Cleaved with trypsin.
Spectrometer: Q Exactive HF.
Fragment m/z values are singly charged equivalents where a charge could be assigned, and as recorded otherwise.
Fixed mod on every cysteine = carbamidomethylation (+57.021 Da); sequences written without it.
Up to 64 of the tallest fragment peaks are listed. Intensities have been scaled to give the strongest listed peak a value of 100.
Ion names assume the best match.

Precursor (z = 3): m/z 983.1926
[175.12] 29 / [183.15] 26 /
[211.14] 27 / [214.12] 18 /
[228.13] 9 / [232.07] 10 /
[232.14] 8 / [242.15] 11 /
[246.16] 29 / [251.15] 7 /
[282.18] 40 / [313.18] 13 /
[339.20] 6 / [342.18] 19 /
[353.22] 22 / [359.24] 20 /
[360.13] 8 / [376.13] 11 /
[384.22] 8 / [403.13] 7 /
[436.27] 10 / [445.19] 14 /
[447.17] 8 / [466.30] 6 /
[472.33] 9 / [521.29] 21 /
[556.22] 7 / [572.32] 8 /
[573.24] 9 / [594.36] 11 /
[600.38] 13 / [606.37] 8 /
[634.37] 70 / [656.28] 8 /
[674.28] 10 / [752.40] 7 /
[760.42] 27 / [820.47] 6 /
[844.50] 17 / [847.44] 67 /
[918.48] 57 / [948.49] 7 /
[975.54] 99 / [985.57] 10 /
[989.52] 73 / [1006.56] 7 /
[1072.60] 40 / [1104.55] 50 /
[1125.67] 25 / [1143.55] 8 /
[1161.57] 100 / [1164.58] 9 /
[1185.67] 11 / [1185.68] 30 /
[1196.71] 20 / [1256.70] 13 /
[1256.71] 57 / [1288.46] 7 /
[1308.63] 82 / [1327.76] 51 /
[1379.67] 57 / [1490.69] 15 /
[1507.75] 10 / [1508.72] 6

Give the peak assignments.
- 175.12: y1
- 246.16: y2
- 359.24: y3
- 472.33: y4
- 600.38: y5
- 760.42: y6
- 847.44: y7
- 918.48: y8
- 989.52: y9
- 1104.55: y10
- 1161.57: y11
- 1308.63: y12
- 1379.67: y13
- 384.22: b4
- 521.29: b5
- 634.37: b6
- 844.50: b8
- 975.54: b9
- 1072.60: b10
- 1185.68: b11
- 1256.71: b12
- 1327.76: b13
- 820.47: b16^2
- 1143.55: y11-H2O
- 1490.69: y14-NH3
- 606.37: a6
- 183.15: int. LP-CO
- 211.14: int. LP
- 242.15: int. QL
- 251.15: int. LH
- 282.18: int. PLA
- 313.18: int. AQL
- 353.22: int. PLAA
- 376.13: int. SCQ
- 447.17: int. ASCQ
- 466.30: int. PLAAL
- 594.36: int. PLAALQ

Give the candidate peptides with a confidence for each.
AAQLHLPLMPLAALQAFGDAASCQLLAR [99%]

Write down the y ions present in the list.
y1, y2, y3, y4, y5, y6, y7, y8, y9, y10, y11, y12 and y13.

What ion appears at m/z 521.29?
That's b5 at m/z 521.29, in other words the first 5 residues (AAQLH), charge 1+.

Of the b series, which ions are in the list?
b4, b5, b6, b8, b9, b10, b11, b12, b13 and b16.

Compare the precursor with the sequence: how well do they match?
The expected m/z is 983.1930, making the error -0.4 ppm.